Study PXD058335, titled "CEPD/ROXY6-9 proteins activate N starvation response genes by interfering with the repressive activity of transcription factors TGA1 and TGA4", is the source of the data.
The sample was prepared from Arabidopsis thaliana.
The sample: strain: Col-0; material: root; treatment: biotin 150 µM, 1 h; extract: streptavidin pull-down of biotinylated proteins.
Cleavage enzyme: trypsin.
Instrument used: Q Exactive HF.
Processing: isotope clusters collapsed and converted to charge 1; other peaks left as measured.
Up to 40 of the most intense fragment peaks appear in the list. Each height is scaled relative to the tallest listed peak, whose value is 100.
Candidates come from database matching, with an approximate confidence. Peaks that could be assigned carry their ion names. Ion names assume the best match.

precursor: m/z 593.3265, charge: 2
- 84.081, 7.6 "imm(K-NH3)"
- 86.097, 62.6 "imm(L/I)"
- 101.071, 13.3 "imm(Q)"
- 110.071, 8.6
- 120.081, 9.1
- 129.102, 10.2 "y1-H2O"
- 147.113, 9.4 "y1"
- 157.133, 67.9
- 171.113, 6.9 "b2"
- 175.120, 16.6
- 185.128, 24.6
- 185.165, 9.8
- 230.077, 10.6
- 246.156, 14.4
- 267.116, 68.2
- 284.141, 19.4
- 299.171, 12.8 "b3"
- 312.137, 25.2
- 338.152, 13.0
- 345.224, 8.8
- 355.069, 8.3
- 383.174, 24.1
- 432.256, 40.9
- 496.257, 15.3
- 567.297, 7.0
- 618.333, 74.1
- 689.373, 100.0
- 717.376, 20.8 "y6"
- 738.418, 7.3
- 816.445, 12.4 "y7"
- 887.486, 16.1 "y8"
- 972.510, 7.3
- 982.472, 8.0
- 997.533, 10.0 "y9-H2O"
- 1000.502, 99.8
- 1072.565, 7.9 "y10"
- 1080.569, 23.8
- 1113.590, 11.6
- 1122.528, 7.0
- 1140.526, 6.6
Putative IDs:
* IGQAVVDIQDK (prob. 0.99)
Modified residues: none | Share of listed intensity explained: 20% | Backbone bonds with an ion: 6 of 10 | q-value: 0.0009